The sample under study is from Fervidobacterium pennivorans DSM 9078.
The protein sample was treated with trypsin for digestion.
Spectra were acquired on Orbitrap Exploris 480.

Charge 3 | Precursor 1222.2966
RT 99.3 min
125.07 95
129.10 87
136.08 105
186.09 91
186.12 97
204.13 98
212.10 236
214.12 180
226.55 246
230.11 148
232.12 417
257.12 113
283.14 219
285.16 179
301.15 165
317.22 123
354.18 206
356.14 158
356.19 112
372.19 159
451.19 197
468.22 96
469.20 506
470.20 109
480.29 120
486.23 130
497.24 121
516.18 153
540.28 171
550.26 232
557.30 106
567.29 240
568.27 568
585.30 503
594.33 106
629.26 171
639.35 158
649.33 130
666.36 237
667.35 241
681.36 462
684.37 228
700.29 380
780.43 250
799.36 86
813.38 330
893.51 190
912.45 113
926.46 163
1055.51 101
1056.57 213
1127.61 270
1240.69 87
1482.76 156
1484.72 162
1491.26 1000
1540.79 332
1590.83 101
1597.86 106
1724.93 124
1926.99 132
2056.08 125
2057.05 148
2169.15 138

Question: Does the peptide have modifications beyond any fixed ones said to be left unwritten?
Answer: Yes: carbamidomethylation on C12.

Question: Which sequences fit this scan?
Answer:
1. AGTAANVVPEEC(+57.02)IAIIESDKLNEIAYLVSNYIGK	almost certain

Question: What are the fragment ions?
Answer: y1-H2O (129.10); immonium Y (136.08); AN internal (186.09); y2-H2O (186.12); y2 (204.13); b3-H2O (212.10); NV internal (214.12); b3 (230.11); AAN internal (257.12); b4-H2O (283.14); ANV internal (285.16); b4 (301.15); y3 (317.22); b5-H2O (354.18); PEE internal (356.14); AANV internal (356.19); b5 (372.19); b6-H2O (468.22); b6-NH3 (469.20); y4 (480.29); b6 (486.23); PEEC(+57.02) internal (516.18); a7 (557.30); b7-H2O (567.29); b7-NH3 (568.27); b7 (585.30); y5 (594.33); PEEC(+57.02)I internal (629.26); b8-H2O (666.36); b8-NH3 (667.35); y6 (681.36); b8 (684.37); PEEC(+57.02)IA internal (700.29); y7 (780.43); y8 (893.51); y9 (1056.57); y10 (1127.61); y11 (1240.69); y26-NH3²⁺ (1482.76); y26²⁺ (1491.26); y27²⁺ (1540.79); y17 (1926.99); y18 (2056.08); y19 (2169.15)

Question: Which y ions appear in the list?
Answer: y2, y3, y4, y5, y6, y7, y8, y9, y10, y11, y17, y18, y19, y26 and y27.

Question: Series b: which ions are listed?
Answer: b3, b4, b5, b6, b7 and b8.

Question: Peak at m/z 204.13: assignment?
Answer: The peak at m/z 204.13 is assigned to y2, which represents the last 2 residues (GK), charge 1+.